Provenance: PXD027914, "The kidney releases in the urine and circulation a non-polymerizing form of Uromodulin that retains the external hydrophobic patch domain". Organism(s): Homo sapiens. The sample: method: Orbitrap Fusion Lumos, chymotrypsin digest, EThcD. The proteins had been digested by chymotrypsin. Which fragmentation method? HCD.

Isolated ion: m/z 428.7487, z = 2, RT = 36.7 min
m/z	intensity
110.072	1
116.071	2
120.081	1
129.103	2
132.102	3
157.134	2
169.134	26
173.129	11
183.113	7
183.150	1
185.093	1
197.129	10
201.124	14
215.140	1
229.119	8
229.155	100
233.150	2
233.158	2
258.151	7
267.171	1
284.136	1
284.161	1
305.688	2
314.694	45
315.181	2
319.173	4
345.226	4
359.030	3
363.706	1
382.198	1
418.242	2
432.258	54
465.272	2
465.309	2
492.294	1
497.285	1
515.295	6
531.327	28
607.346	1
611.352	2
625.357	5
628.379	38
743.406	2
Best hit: LDPVSGRL
Conf.: 99%
Molecular formula: C37H65N11O12; Precursor mass error: +1.7 ppm; Share of listed intensity explained: 58%; Bond coverage: 6 of 7; Protein: Protocadherin Fat 4 (FAT4, Q6V0I7); Residues: 634-641; Termini: one end was not made by the enzyme
Annotation: 132.102 -> y1 | 169.134 -> internal-PV-CO | 197.129 -> internal-PV | 201.124 -> a2 | 229.119 -> b2 | 284.161 -> internal-PVS | 305.688 -> y6-H2O++ | 314.694 -> y6++ | 345.226 -> y3 | 432.258 -> y4 | 497.285 -> internal-PVSGR | 531.327 -> y5 | 611.352 -> y6-NH3 | 628.379 -> y6 | 743.406 -> y7